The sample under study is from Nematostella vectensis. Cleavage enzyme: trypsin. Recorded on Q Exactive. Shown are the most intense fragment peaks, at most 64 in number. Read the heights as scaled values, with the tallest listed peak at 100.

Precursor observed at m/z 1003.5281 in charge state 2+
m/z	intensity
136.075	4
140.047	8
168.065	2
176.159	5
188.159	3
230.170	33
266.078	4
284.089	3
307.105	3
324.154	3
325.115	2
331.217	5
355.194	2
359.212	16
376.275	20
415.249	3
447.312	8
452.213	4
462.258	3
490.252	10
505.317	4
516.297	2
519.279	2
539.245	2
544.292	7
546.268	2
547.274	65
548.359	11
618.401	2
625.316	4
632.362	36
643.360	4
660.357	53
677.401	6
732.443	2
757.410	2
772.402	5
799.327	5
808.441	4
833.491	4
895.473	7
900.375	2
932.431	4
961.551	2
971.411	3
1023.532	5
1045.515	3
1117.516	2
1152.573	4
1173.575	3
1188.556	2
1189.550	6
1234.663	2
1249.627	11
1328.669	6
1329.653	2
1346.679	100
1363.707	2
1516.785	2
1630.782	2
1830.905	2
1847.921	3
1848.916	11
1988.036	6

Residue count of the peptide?
It contains 14 residues.

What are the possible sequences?
(tmt)-EMGIPPEQSMETAK(tmt)
Estimated probability: 0.90

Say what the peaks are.
376.275 y1; 447.312 y2; 548.359 y3; 677.401 y4; 808.441 y5; 895.473 y6; 1023.532 y7; 1152.573 y8; 1249.627 y9; 625.316 y9++; 1346.679 y10; 1516.785 y12; 359.212 b1; 490.252 b2; 547.274 b3; 660.357 b4; 757.410 b5; 1328.669 y10-H2O; 331.217 a1; 462.258 a2; 519.279 a3; 632.362 a4; 324.154 internal-PPE; 452.213 internal-PPEQ; 539.245 internal-PPEQS; 230.170 tag ion

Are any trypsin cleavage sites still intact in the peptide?
No missed sites.

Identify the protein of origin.
Actin-related protein 3 (NEMVEDRAFT_v1g165941, A7S3B3), residues 212 to 225.

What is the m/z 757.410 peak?
m/z 757.410 corresponds to b5, i.e. the first 5 residues (EMGIP), charge 1+.

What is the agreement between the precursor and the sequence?
m/z (calc) = 1003.5206; error = +7.5 ppm.